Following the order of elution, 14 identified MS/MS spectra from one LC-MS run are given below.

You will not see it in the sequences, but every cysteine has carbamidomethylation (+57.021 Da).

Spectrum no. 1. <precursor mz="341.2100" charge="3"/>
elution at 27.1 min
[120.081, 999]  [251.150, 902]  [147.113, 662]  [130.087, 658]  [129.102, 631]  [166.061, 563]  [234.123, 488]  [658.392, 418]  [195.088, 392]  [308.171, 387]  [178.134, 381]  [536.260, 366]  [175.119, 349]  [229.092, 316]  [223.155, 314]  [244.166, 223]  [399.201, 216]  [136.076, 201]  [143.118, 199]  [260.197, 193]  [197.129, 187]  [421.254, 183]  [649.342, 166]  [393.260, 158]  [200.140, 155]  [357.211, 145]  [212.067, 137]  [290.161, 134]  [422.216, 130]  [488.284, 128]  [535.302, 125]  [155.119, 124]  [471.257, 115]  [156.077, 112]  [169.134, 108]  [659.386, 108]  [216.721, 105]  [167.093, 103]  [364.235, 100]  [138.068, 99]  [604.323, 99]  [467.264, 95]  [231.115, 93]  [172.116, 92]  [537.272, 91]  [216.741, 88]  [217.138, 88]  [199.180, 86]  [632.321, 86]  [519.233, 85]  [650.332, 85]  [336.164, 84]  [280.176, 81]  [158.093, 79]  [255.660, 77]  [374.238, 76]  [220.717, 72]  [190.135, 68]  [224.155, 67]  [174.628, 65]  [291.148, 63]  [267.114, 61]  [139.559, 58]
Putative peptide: ILHGINNIK
Certainty: probable
Chemical formula: C46H80N14O12 | Share of listed intensity explained: 32% | Backbone bonds with an ion: 6 of 8 | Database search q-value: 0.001 | Neutral mass: 1020.608 Da | Order taken from the database: I1-H3
Annotation:
- y1-H2O, 129.102
- y1-NH3, 130.087
- y1, 147.113
- a2, 199.180
- y2, 260.197
- int(LHG), 308.171
- y3-NH3, 357.211
- b3, 364.235
- y3, 374.238
- a4, 393.260
- int(GINN), 399.201
- b4, 421.254
- int(HGIN), 422.216
- y4-NH3, 471.257
- y4, 488.284
- y6, 658.392

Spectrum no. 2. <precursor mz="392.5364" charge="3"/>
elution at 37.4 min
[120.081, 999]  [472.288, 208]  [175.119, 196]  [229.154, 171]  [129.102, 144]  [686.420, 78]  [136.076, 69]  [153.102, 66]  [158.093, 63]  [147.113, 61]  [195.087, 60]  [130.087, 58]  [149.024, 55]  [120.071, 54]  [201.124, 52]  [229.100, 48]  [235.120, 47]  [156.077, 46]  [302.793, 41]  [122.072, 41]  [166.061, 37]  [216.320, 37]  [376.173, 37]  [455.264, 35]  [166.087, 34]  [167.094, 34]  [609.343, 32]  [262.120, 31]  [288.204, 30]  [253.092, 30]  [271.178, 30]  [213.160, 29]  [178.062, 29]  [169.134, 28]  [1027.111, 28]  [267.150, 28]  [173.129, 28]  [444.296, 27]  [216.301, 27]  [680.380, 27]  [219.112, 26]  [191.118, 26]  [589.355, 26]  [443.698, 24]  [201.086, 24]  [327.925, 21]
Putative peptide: FFNSAHPSLR
Certainty: secure
Chemical formula: C54H78N16O14 | Share of listed intensity explained: 54% | Backbone bonds with an ion: 5 of 9 | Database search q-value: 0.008 | Neutral mass: 1174.587 Da | Order taken from the database: F1-S4, P7-S8
Annotation:
- F immonium, 120.081
- y1-NH3, 158.093
- int(SL-CO), 173.129
- y1, 175.119
- int(SL), 201.124
- int(HP), 235.120
- int(FN), 262.120
- a2, 267.150
- y2-NH3, 271.178
- y2, 288.204
- y4-NH3, 455.264
- y4, 472.288
- y5, 609.343
- y6, 680.380

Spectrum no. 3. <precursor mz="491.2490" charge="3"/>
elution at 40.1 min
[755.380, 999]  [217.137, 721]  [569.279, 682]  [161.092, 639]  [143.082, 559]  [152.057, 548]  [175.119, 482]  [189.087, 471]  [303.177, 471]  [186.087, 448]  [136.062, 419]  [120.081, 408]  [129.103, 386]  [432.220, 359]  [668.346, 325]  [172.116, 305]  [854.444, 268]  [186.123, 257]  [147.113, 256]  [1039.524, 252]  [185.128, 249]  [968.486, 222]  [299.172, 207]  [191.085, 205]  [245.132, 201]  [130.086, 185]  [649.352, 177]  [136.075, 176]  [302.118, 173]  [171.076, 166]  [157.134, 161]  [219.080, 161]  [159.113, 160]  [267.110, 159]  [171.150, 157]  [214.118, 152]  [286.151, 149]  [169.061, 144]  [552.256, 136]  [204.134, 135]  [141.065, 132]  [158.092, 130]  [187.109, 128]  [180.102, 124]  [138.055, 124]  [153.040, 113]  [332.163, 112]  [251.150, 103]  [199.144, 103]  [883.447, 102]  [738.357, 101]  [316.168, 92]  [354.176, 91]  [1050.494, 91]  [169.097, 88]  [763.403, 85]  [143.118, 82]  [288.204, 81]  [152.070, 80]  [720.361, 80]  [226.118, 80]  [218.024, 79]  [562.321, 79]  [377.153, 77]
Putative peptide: TSMLANVSVHEQR
Certainty: secure
Chemical formula: C60H102N20O21S | Share of listed intensity explained: 43% | Backbone bonds with an ion: 10 of 12 | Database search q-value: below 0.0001 | Neutral mass: 1470.725 Da | Order taken from the database: T1-S2, M3-L4
Annotation:
- y1-NH3, 158.092
- a2, 161.092
- b2-H2O, 171.076
- y1, 175.119
- b2, 189.087
- y2-NH3, 286.151
- int(LAN), 299.172
- b3-H2O, 302.118
- y2, 303.177
- int(MLA), 316.168
- int(SML), 332.163
- y3, 432.220
- y4-NH3, 552.256
- y4, 569.279
- y5, 668.346
- y6-NH3, 738.357
- y6, 755.380
- y7, 854.444
- y8, 968.486
- y9, 1039.524

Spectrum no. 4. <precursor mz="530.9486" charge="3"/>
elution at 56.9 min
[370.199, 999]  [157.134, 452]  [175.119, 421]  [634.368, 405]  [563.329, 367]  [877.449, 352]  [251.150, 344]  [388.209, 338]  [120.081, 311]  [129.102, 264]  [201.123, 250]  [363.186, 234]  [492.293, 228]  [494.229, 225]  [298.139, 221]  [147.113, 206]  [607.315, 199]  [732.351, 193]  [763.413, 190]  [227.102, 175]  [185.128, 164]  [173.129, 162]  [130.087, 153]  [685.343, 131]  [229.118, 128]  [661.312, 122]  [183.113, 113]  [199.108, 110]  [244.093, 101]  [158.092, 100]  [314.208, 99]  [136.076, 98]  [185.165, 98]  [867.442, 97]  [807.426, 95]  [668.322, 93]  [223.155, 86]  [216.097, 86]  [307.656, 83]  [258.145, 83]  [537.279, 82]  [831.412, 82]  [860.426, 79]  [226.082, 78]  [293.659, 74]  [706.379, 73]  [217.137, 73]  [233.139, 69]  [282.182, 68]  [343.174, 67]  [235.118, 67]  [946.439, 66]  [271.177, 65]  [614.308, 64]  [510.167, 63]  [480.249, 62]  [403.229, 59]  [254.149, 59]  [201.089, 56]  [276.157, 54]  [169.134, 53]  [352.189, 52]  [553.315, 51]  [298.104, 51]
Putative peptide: HLHPEAVTVIMSEK
Certainty: secure
Chemical formula: C70H115N19O21S | Share of listed intensity explained: 41% | Backbone bonds with an ion: 11 of 13 | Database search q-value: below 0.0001 | Neutral mass: 1589.824 Da | Order taken from the database: H1-L2, P4-E5
Annotation:
- y1-H2O, 129.102
- y1-NH3, 130.087
- y1, 147.113
- a2, 223.155
- b2-H2O, 233.139
- b2, 251.150
- y2-H2O, 258.145
- y2, 276.157
- int(PEA), 298.139
- b5++, 307.656
- int(TVI), 314.208
- b6++, 343.174
- y3, 363.186
- b3-H2O, 370.199
- b3, 388.209
- y4, 494.229
- y5, 607.315
- b5, 614.308
- b6, 685.343
- y6, 706.379
- y7, 807.426
- b8-H2O, 867.442

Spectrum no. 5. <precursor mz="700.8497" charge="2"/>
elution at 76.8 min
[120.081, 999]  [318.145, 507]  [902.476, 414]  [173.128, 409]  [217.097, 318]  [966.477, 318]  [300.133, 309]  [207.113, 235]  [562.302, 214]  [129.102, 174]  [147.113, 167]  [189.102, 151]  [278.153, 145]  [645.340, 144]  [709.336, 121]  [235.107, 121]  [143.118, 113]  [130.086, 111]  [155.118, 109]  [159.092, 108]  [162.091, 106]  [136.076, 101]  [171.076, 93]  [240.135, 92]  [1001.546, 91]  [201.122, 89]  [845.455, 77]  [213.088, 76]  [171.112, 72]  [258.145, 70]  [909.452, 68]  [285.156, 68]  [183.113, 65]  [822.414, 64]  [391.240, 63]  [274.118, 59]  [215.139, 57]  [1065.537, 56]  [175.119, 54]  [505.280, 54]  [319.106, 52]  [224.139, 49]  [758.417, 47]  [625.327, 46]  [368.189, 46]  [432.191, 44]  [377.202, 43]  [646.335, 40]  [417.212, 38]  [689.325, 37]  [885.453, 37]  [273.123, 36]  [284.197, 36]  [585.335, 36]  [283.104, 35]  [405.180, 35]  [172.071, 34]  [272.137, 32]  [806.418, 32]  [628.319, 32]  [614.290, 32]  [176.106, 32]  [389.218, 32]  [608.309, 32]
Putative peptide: FSTVGSLM[Oxidation]GNLMK
Certainty: secure
Chemical formula: C60H101N15O19S2 | Share of listed intensity explained: 73% | Backbone bonds with an ion: 11 of 12 | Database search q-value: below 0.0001 | Neutral mass: 1399.685 Da | Order taken from the database: F1-S2
Annotation:
- F immonium, 120.081
- y1-H2O, 129.102
- y1-NH3, 130.086
- y1, 147.113
- int(GN), 172.071
- int(TV-CO), 173.128
- int(TV-H2O), 183.113
- int(TV), 201.122
- a2, 207.113
- b2-H2O, 217.097
- b2, 235.107
- int(TVG-H2O), 240.135
- int(TVG), 258.145
- y2, 278.153
- int(GNL), 285.156
- b3-H2O, 318.145
- int(M[Oxidation]GN), 319.106
- y3, 391.240
- int(GSLM[Oxidation]), 405.180
- b4-H2O, 417.212
- int(LM[Oxidation]GN), 432.191
- y4, 505.280
- y5, 562.302
- y6-CH4SO, 645.340
- y6, 709.336
- y7-CH4SO, 758.417
- y7, 822.414
- y8-CH4SO, 845.455
- y9-CH4SO, 902.476
- y8, 909.452
- y9, 966.477
- y10-CH4SO, 1001.546
- y10, 1065.537

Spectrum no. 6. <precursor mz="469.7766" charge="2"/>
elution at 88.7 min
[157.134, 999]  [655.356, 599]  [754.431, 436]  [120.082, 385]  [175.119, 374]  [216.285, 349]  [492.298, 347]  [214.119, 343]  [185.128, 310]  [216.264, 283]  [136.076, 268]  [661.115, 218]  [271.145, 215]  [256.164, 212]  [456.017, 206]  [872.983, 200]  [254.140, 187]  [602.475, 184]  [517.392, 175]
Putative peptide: ALVYGIFR
Certainty: secure
Chemical formula: C46H71N11O10 | Share of listed intensity explained: 59% | Backbone bonds with an ion: 4 of 7 | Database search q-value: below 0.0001 | Neutral mass: 937.539 Da | Order taken from the database: A1-L2, G5-F7
Annotation:
- F immonium, 120.082
- Y immonium, 136.076
- a2, 157.134
- y1, 175.119
- b2, 185.128
- y4, 492.298
- y5, 655.356
- y6, 754.431

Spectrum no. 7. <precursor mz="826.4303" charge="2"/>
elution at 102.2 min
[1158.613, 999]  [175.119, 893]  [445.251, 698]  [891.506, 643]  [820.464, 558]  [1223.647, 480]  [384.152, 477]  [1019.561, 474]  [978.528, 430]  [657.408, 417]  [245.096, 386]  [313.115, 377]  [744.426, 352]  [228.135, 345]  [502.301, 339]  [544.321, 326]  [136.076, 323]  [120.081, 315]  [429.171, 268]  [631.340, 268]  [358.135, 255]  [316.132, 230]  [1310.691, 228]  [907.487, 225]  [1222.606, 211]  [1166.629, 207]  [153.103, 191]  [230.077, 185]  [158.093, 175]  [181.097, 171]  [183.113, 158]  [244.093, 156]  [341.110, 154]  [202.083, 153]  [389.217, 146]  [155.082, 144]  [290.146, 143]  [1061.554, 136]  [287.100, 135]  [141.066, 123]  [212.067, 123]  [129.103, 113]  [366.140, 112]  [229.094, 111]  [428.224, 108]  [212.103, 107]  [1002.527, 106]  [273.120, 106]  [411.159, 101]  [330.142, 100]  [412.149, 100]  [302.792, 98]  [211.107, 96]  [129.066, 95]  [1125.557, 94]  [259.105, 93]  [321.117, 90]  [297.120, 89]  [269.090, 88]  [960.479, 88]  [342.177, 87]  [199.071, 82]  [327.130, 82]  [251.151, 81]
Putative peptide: LNNSGFQAYLVGGGVR
Certainty: secure
Chemical formula: C73H114N22O22 | Share of listed intensity explained: 45% | Backbone bonds with an ion: 11 of 15 | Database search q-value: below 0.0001 | Neutral mass: 1650.846 Da | Order taken from the database: L1-N2, G12-V15
Annotation:
- F immonium, 120.081
- Y immonium, 136.076
- y1-NH3, 158.093
- y1, 175.119
- int(NS), 202.083
- b2-NH3, 211.107
- b2, 228.135
- int(NN), 229.094
- int(NSG), 259.105
- b3, 342.177
- y5-NH3, 428.224
- y5, 445.251
- y6, 544.321
- y7, 657.408
- y8, 820.464
- y9, 891.506
- y10-NH3, 1002.527
- y10, 1019.561
- y11, 1166.629
- y12, 1223.647
- y13, 1310.691

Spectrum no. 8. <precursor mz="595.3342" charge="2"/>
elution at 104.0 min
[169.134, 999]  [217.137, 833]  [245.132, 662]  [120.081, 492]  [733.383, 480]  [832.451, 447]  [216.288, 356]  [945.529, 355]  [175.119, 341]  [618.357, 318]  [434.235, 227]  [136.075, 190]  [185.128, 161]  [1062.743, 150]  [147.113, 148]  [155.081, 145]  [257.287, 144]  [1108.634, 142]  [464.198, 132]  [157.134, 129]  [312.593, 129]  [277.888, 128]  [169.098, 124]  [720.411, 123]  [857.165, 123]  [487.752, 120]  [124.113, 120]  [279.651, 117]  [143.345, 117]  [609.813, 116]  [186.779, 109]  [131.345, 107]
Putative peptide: LMLVDALATSR
Certainty: secure
Chemical formula: C51H92N14O16S | Share of listed intensity explained: 48% | Backbone bonds with an ion: 6 of 10 | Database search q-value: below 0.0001 | Neutral mass: 1188.654 Da | Order taken from the database: L1-M2, A6-L7, A8-S10
Annotation:
- int(AL-CO), 157.134
- y1, 175.119
- int(AL), 185.128
- a2, 217.137
- b2, 245.132
- y4, 434.235
- y6, 618.357
- y7, 733.383
- y8, 832.451
- y9, 945.529

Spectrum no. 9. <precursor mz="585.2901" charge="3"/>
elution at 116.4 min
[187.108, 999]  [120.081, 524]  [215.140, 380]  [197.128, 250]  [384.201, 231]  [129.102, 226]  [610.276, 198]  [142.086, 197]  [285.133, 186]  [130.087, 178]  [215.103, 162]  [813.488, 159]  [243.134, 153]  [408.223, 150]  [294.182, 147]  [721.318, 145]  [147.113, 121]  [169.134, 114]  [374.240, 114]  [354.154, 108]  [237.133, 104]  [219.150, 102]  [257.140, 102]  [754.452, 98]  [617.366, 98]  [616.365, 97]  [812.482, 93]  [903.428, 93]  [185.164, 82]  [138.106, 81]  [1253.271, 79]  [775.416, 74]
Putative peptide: DVFVHFSAIQSDNFK
Certainty: probable
Chemical formula: C81H116N20O24 | Share of listed intensity explained: 61% | Backbone bonds with an ion: 6 of 14 | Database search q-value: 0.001 | Neutral mass: 1752.848 Da | Order taken from the database: D1-V2, F3-A8, I9-Q10, S11-D12
Annotation:
- F immonium, 120.081
- y1-H2O, 129.102
- y1-NH3, 130.087
- y1, 147.113
- a2, 187.108
- b2, 215.103
- int(VH), 237.133
- int(HF-CO), 257.140
- int(HF), 285.133
- y2, 294.182
- int(FVH), 384.201
- y3, 408.223
- y5, 610.276
- y6-NH3, 721.318
- b8, 903.428

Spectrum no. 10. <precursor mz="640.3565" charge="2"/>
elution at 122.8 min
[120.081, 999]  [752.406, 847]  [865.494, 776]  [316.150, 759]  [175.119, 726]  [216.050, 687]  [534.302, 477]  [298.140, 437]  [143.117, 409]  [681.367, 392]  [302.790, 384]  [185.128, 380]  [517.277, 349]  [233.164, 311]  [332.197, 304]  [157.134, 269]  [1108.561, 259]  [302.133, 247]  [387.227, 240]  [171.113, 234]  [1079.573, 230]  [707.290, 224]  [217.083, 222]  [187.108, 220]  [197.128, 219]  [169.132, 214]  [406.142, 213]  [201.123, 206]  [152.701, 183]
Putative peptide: ISDVIAFPVYR
Certainty: secure
Chemical formula: C61H94N14O16 | Share of listed intensity explained: 67% | Backbone bonds with an ion: 7 of 10 | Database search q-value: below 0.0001 | Neutral mass: 1278.698 Da | Order taken from the database: I1-S2, P8-Y10
Annotation:
- F immonium, 120.081
- int(IA-CO), 157.134
- int(PV-CO), 169.132
- y1, 175.119
- int(IA), 185.128
- int(PV), 197.128
- b2, 201.123
- b3-H2O, 298.140
- int(SDV), 302.133
- b3, 316.150
- int(IAF), 332.197
- y4-NH3, 517.277
- y4, 534.302
- y5, 681.367
- y6, 752.406
- y7, 865.494

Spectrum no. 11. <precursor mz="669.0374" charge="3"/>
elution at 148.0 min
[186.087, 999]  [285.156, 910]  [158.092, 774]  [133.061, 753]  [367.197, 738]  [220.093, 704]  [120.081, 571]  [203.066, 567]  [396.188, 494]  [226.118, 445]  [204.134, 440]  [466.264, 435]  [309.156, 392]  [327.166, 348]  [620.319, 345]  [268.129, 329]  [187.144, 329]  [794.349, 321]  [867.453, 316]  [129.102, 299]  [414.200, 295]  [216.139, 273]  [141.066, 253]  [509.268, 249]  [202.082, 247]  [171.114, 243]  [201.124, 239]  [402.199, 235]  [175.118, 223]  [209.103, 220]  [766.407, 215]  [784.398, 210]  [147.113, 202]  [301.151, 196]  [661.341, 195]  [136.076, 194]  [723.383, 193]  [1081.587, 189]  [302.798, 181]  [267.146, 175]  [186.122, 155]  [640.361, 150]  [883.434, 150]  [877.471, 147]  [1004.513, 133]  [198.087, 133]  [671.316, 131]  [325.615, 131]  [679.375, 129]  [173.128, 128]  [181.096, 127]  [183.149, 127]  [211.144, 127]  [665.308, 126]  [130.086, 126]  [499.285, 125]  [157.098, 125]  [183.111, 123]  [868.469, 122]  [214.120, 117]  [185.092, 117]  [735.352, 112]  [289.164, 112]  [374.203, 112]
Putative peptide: NAVPTQSILTITSNVVYGK
Certainty: secure
Chemical formula: C89H149N23O29 | Share of listed intensity explained: 46% | Backbone bonds with an ion: 10 of 18 | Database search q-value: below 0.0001 | Neutral mass: 2004.090 Da | Order taken from the database: N1-A2, P4-L9, T10-I11, N14-V15
Annotation:
- y1-H2O, 129.102
- y1-NH3, 130.086
- Y immonium, 136.076
- y1, 147.113
- a2, 158.092
- b2, 186.087
- y2-H2O, 186.122
- y2, 204.134
- b3-H2O, 267.146
- b3-NH3, 268.129
- b3, 285.156
- int(SNV), 301.151
- int(PTQ-H2O), 309.156
- int(PTQ), 327.166
- y3, 367.197
- int(TSNV), 402.199
- int(PTQS), 414.200
- y4, 466.264
- int(PTQSIL), 640.361
- y6, 679.375
- y7, 766.407
- y8, 867.453
- y10, 1081.587

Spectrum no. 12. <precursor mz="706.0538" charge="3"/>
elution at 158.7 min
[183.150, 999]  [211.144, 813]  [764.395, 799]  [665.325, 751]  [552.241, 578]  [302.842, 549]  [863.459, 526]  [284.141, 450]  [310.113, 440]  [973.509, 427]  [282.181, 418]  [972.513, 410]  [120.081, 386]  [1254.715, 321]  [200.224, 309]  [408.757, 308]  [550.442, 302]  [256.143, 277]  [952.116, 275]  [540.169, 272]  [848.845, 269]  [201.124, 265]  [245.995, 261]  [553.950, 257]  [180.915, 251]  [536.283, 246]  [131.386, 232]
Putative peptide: GHDLEIVVPIAPWEAALGTK
Certainty: probable
Chemical formula: C98H154N24O28 | Share of listed intensity explained: 41% | Backbone bonds with an ion: 6 of 19 | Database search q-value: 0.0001 | Neutral mass: 2115.140 Da | Order taken from the database: G1-D3, L4-E5, P9-A11, P12-K20
Annotation:
- y4-NH3++, 201.124
- int(PIA), 282.181
- b3, 310.113
- b5, 552.241
- b6, 665.325
- b7, 764.395
- b8, 863.459
- y9, 972.513
- y9 M+1, 973.509

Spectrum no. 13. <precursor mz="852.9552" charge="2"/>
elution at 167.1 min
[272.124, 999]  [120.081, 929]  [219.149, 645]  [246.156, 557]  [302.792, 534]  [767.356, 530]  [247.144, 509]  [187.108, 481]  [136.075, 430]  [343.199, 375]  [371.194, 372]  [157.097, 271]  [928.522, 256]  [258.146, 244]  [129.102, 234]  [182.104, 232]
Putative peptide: GVDVILDIIGGDYVEK
Certainty: probable
Chemical formula: C77H125N17O26 | Share of listed intensity explained: 45% | Backbone bonds with an ion: 4 of 15 | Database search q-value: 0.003 | Neutral mass: 1703.896 Da | Order taken from the database: G1-V2, I5-I9, G10-K16
Annotation:
- a2, 129.102
- Y immonium, 136.075
- b2, 157.097
- y2-H2O, 258.146
- b3, 272.124
- a4, 343.199
- b4, 371.194
- y7, 767.356

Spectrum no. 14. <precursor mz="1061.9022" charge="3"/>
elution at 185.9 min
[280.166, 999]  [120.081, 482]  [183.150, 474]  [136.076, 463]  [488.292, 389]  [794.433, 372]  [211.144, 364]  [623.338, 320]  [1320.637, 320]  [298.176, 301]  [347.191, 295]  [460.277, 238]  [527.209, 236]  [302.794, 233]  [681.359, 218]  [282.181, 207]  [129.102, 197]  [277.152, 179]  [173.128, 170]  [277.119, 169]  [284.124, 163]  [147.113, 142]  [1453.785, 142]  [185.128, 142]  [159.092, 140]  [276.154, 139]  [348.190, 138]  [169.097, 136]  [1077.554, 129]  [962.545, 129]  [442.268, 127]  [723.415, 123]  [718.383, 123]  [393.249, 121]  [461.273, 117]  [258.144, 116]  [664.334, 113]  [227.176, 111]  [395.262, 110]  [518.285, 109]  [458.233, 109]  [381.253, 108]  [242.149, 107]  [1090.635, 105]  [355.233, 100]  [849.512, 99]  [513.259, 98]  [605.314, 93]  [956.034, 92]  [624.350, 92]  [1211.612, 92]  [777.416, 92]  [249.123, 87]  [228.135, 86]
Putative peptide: IPAIVDNAPADGGEPLSIFESGAILIYLAEK
Certainty: secure
Chemical formula: C146H231N33O46 | Share of listed intensity explained: 79% | Backbone bonds with an ion: 16 of 30 | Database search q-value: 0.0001 | Neutral mass: 3182.685 Da | Order taken from the database: I1-P2, V5-N7, P9-A10, G12-E14, P15-I18, F19-S21, G22-I24
Annotation:
- F immonium, 120.081
- y1-H2O, 129.102
- Y immonium, 136.076
- y1, 147.113
- int(PA), 169.097
- a2, 183.150
- int(AI), 185.128
- b2, 211.144
- int(IL), 227.176
- int(GAI), 242.149
- int(FE-CO), 249.123
- y2-H2O, 258.144
- y2, 276.154
- int(FE), 277.119
- int(IY), 277.152
- int(PLS-H2O), 280.166
- b3, 282.181
- int(PAD), 284.124
- int(PLS), 298.176
- y3, 347.191
- int(SIF), 348.190
- int(GAIL), 355.233
- b4, 395.262
- y4-H2O, 442.268
- y4, 460.277
- int(LSIF), 461.273
- int(PADGGE), 527.209
- y5, 623.338
- y13-H2O++, 718.383
- b7, 723.415
- b8-NH3, 777.416
- b8, 794.433
- y7, 849.512
- b10, 962.545
- b11, 1077.554
- y10, 1090.635
- b14, 1320.637
- y13, 1453.785

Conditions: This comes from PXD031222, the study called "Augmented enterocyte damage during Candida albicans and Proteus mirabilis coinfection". The study covers Candida albicans and Proteus mirabilis HI4320. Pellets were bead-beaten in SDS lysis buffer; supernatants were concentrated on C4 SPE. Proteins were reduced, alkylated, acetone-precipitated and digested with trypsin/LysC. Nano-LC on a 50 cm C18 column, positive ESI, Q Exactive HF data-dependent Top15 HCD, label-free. Recorded for this sample: strain: HI4320; medium: KBM cell culture medium; treatment: none (unconditioned medium); time: 5 h. Proteins were cut into peptides with trypsin. Instrument for these spectra: Q Exactive HF.